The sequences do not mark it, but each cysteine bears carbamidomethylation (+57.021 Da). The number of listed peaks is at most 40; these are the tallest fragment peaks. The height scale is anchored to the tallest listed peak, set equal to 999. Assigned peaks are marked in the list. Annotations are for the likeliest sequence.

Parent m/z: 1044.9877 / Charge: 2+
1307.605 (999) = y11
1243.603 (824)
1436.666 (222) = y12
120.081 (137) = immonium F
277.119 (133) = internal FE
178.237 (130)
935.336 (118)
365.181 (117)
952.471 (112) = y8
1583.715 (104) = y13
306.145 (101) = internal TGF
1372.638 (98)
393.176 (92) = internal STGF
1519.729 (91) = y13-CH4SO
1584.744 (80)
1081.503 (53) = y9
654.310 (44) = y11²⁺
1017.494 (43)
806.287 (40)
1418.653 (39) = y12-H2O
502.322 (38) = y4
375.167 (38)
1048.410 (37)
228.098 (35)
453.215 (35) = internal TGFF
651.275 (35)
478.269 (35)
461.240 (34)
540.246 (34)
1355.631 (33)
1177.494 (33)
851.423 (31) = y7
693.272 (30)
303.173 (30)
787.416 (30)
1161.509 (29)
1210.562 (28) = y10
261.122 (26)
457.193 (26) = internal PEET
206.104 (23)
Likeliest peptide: ISTGFFEPEETSM[Oxidation]DEILK
Assignment confidence: probable
Modified residues: oxidation on M13 | Molecular formula: C92H141N19O34S | Bonds covered: 8 of 17 | Source protein: Pyridoxal-dependent decarboxylase domain-containing protein 1 (LOC113494790, A0A7E5VL92) | Position in protein: 65-82 | Measured neutral mass: 2087.961 Da

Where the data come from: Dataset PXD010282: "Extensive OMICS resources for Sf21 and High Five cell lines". The study covers Spodoptera frugiperda and Trichoplusia ni. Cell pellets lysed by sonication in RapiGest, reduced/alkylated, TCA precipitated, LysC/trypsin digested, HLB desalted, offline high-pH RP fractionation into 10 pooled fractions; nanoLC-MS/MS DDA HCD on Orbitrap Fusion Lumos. Conditions of this sample: strain: High Five; material: cells; extract: tryptic peptides, high pH reversed-phase prefractionated; method: MaxQuant Andromeda peak list, HCD FTMS. Digest: trypsin. Fragments with a clear isotope pattern were recalculated as singly charged ions.